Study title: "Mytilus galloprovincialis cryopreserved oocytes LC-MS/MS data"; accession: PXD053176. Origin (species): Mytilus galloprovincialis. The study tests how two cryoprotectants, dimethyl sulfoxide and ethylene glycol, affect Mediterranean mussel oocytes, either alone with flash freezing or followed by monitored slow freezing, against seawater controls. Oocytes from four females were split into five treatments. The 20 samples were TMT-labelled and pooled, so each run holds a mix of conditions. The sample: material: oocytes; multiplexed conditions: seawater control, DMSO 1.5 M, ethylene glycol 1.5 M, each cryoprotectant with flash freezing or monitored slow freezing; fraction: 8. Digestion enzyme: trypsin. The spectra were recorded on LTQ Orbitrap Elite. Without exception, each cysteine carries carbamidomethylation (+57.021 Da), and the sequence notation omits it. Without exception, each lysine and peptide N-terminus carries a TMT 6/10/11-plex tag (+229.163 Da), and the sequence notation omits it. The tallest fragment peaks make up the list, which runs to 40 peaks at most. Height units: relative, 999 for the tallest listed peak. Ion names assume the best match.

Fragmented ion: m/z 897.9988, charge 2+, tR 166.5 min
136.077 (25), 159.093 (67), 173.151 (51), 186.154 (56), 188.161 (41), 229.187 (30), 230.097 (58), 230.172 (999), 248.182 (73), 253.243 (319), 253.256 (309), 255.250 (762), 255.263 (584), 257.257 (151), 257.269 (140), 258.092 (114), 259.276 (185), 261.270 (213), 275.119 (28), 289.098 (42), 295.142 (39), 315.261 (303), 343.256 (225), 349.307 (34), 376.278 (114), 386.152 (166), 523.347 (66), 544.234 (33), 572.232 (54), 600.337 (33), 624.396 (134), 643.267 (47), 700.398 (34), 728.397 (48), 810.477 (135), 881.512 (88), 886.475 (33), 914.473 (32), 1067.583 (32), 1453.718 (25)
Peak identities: 159.093 imm W; 230.172 cleaved tag; 315.261 a1; 343.256 b1; 376.278 y1; 386.152 int PCQ; 523.347 y2; 572.232 int PCQW; 600.337 b3; 624.396 y3; 643.267 int PCQWA; 728.397 b4; 810.477 y4; 881.512 y5; 914.473 b5; 1067.583 y6
Putative peptide: LPCQWAWTFK
Match confidence: moderate, 65%
Also possible: IPCQWAWTFK (very low, 35%)
Precursor neutral mass: 1793.983 Da